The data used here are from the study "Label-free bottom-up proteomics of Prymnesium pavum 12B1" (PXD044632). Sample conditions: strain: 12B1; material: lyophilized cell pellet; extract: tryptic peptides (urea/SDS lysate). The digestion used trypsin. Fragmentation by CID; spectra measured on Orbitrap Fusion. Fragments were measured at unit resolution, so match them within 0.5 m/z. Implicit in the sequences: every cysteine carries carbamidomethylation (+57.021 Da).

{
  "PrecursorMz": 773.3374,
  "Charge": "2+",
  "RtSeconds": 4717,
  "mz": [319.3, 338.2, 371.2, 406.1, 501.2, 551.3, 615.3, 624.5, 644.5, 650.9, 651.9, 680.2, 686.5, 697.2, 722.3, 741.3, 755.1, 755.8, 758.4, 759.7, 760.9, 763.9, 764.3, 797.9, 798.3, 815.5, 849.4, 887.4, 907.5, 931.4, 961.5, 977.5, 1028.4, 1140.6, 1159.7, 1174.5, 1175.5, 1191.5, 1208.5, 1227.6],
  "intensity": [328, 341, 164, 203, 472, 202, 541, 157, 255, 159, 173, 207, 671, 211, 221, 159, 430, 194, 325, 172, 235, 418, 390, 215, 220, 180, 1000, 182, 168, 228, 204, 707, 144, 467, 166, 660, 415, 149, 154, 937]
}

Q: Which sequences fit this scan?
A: NGFSYQYANYYR (almost certain)

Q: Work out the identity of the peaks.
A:
y6	849.4
y9	1227.6
y7	977.5
y5	686.5
y4	615.3
y3	501.2
y8	1140.6
precursor-18^2	764.3
y2	338.2
b3	319.3
b8	931.4
b6	697.2
b6-17	680.2
b4	406.1
b5-18	551.3
b10	1208.5
b10-17	1191.5
b9-17	1028.4

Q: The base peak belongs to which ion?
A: Peak at m/z 849.4, assigned y6: the last 6 residues (YANYYR), charge 1+.

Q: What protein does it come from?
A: ATP receptor (AB1Y20_004794, A0AB34J0A5), residues 293 to 304.

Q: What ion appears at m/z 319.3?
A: It is b3 at m/z 319.3: the first 3 residues (NGF), charge 1+.

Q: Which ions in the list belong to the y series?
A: y2, y3, y4, y5, y6, y7, y8 and y9.